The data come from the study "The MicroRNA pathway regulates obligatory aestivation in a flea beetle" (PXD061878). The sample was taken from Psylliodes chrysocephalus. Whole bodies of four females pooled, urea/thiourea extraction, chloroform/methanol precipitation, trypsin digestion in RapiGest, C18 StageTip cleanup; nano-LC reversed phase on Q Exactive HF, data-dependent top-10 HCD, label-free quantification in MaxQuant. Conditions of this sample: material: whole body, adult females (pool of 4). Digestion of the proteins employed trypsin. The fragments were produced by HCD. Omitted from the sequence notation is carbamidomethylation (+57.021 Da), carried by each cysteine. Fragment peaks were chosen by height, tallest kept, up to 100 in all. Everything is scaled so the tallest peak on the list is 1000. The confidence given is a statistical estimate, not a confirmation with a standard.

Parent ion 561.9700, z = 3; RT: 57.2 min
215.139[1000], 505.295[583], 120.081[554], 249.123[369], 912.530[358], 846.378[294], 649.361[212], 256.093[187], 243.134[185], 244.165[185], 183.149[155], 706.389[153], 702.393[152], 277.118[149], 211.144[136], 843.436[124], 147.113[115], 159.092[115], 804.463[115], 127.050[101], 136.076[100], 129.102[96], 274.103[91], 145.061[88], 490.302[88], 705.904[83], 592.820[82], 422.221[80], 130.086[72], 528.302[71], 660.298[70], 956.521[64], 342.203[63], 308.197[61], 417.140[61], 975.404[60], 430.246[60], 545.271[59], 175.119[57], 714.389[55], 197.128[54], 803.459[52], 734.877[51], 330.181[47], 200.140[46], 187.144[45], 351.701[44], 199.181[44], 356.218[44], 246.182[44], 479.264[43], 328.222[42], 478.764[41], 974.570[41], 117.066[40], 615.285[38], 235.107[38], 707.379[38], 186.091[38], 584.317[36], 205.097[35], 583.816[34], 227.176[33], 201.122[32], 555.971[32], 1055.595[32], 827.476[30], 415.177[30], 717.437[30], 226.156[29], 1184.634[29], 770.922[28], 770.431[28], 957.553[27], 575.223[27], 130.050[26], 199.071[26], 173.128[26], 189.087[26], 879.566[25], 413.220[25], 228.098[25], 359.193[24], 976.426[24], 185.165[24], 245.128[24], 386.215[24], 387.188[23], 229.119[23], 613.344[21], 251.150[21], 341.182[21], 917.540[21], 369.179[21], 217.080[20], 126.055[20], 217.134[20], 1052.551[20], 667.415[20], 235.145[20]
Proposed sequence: GSEILEVLHSEPFVK
Conf.: 99%
Modifications: none | Theoretical neutral mass: 1682.8879 Da | Error: +0.1 ppm | Bonds covered: 11 of 14 | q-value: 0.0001 | From protein: 26S proteasome non-ATPase regulatory subunit 6 (PSYICH_LOCUS15534, A0A9P0GLI5) | Position in protein: 243-257 | Neutral mass: 1682.888 Da | Order not shown by the fragments: G1-S2, H9-E11
Ion assignments:
mz,ion
147.113,y(1)
246.182,y(2)
197.128,y(3) 2+
490.302,y(4)
843.436,y(7)
422.221,y(7) 2+
956.521,y(8)
478.764,y(8) 2+
1055.595,y(9)
528.302,y(9) 2+
1184.634,y(10)
592.820,y(10) 2+
649.361,y(11) 2+
705.904,y(12) 2+
770.431,y(13) 2+
145.061,b(2)
274.103,b(3)
387.188,b(4)
129.102,y(1)-H2O
130.086,y(1)-NH3
413.220,y(7)-H2O 2+
583.816,y(10)-H2O 2+
127.050,b(2)-H2O
256.093,b(3)-H2O
369.179,b(4)-H2O
117.066,a(2)
359.193,a(4)
555.971,precursor-H2O 3+
342.203,internal-LEV
356.218,internal-EIL
479.264,internal-EVLH
120.081,imm(F)
584.317,y(10)-H2O 2+ isotope
Probable co-eluting peptide: FEWDDWPK [z=2] - y(2) 244.165, b(2) 277.118, y(3) 430.246, y(4) 545.271, y(5) 660.298, y(6) 846.378